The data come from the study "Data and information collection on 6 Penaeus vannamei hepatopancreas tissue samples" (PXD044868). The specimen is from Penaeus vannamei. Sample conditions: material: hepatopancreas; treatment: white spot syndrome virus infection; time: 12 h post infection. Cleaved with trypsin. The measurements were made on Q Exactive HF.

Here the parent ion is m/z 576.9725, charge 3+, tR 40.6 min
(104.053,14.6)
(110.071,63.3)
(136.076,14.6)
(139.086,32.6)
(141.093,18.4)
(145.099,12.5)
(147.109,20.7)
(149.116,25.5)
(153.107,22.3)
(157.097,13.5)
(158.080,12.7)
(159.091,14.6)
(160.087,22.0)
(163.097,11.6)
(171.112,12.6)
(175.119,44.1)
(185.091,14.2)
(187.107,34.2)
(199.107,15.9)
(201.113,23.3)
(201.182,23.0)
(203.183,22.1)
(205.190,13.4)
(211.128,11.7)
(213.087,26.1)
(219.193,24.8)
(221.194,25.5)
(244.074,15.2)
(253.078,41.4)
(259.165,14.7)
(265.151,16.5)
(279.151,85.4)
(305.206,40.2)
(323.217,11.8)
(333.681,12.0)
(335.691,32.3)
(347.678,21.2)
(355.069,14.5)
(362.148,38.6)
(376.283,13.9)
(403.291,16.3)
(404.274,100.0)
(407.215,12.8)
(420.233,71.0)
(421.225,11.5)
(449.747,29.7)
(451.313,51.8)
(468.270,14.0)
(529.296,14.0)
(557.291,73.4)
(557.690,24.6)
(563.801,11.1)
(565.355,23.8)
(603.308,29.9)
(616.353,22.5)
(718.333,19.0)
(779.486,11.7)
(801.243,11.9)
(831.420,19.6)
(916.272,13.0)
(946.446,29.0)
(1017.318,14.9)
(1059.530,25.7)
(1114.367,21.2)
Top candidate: [iTRAQ8plex]-DHLLDLDVEAER
ID confidence: secure, 99%
Other candidates: none found
Mods: an iTRAQ 8-plex tag on the N-terminus; Chemical formula: C67[13C]7H121N20[15N]O26; Calculated mass: 1727.8997 Da; Precursor error: -2.3 ppm; Backbone bonds with an ion: 8 of 11; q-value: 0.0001; Observed mass: 1727.896 Da; Stretches of unproven order: V8-E11
Assigned peaks: 110.071 = Imm-H | 175.119 = y1 | 279.151 = b2(2+) | 335.691 = b3(2+) | 407.215 = y7-18(2+) | 420.233 = b1 | 449.747 = b5(2+) | 529.296 = a2 | 557.291 = b2 | 563.801 = b7(2+) | 603.308 = y5 | 718.333 = y6 | 831.420 = y7 | 946.446 = y8 | 1059.530 = y9